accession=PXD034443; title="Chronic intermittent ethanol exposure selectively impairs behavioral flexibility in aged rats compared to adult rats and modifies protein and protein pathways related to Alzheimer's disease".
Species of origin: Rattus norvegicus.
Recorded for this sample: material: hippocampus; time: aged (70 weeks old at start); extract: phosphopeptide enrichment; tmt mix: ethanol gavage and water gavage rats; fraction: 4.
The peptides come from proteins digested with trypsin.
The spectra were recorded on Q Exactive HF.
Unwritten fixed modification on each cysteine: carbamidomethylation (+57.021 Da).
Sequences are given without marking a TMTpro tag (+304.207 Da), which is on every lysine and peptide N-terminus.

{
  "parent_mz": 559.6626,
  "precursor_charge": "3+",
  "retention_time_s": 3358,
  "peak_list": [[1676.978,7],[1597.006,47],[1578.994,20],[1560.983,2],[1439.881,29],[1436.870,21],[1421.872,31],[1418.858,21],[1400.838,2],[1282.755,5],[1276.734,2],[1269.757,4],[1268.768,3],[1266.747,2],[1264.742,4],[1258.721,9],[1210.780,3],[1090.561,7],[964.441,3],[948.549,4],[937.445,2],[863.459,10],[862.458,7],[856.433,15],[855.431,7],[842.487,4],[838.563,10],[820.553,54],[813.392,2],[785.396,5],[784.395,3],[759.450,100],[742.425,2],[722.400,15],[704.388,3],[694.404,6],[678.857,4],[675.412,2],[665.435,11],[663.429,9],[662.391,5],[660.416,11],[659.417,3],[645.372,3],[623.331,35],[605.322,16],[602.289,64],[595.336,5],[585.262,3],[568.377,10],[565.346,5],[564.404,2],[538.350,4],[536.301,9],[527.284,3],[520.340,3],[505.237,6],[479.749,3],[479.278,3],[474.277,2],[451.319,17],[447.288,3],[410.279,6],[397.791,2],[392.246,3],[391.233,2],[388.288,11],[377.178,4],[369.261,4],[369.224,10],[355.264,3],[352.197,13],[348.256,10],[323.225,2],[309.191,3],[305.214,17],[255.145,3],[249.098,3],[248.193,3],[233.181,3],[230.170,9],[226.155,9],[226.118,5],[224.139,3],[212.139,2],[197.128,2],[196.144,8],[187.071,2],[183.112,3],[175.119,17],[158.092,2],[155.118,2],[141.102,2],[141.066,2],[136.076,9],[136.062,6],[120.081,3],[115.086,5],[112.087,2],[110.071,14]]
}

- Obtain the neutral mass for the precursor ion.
  Neutral mass = 3 × (m/z − 1.00728) = 1675.966 Da.

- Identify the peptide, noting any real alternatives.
  KT[+79.9663]PPPVPPR (0.99)

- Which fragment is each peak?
  112.087 = R-17 immonium | 158.092 = y1-17 | 175.119 = y1 | 255.145 = y2-17 | 305.214 = tag ion | 352.197 = y3-17 | 369.224 = y3 | 369.261 = b1(2+) | 391.233 = internal PPPV | 565.346 = y5 | 645.372 = y6-17 | 694.404 = b7-18(2+) | 742.425 = y7-17 | 759.450 = y7 | 820.553 = b2-98 | 842.487 = y8-98 | 1210.780 = b6-98 | 1676.978 = precursor

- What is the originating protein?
  Disks large-associated protein 1 (Dlgap1, P97836), residues 556 to 564 (not unique: other genes encoding it, 2).

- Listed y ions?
  y1, y3, y5 and y7.

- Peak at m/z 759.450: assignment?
  The peak at m/z 759.450 belongs to y7, i.e. the last 7 residues (PPPVPPR), charge 1+.

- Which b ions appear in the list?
  b1.